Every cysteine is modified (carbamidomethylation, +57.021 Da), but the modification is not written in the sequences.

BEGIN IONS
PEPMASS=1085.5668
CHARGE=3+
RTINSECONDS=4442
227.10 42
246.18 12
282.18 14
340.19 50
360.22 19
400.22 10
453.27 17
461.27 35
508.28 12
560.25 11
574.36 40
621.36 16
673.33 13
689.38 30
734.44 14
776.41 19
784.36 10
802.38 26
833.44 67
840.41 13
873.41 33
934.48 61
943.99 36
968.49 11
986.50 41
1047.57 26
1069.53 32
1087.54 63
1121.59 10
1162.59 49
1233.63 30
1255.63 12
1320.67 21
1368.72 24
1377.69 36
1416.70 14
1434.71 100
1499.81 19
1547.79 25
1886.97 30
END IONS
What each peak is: {"y2": 246.18, "y3": 360.22, "y4": 461.27, "y5": 574.36, "y6": 689.38, "y7": 776.41, "y8": 833.44, "y9": 934.48, "y10": 1047.57, "y11": 1162.59, "y12": 1233.63, "y13": 1320.67, "y14": 1377.69, "y15": 1434.71, "y16": 1547.79, "y19": 1886.97, "y19^2+": 943.99, "b4": 400.22, "b5": 560.25, "b6": 673.33, "b7": 802.38, "b8": 873.41, "b9": 986.50, "b10": 1087.54, "b12": 1255.63, "b13": 1368.72, "y15-H2O": 1416.70, "b7-H2O": 784.36, "b9-H2O": 968.49, "b10-H2O": 1069.53, "int(PE)": 227.10, "int(PAL)": 282.18, "int(LPE)": 340.19, "int(LPEL)": 453.27, "int(PALPE)": 508.28, "int(PALPEL)": 621.36}
Ranking:
#1 ASQLCLEALTPALPELLGGSADLTGSN[Deamidated]LTNVK	99%
Modified residues: deamidation on N27 | Monoisotopic mass: 3253.6752 Da | Error: +1.0 ppm | Matched intensity: 95% | Bond coverage: 24 of 31 | Neutral mass: 3253.679 Da

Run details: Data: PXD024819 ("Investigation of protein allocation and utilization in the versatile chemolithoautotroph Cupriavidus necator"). Sample origin: Cupriavidus necator H16. The study asks how the chemolithoautotroph Cupriavidus necator H16 allocates its proteome across growth conditions. Cells were grown in chemostats limited by fructose, formate, succinate or ammonium, with the dilution (growth) rate raised stepwise from 0.05 to 0.25 per hour. Steady-state proteomes were quantified label-free and used to constrain a resource balance analysis model. Sample conditions: strain: H16 (DSM 428); genome: GCA_000009285.2; material: whole cells; setting: chemostat steady state; medium: minimal medium, ammonium limitation (fructose carbon source); dilution rate: 0.25 per hour. The protease used was trypsin. Fragmentation was carried out by HCD, with Q Exactive HF as the instrument.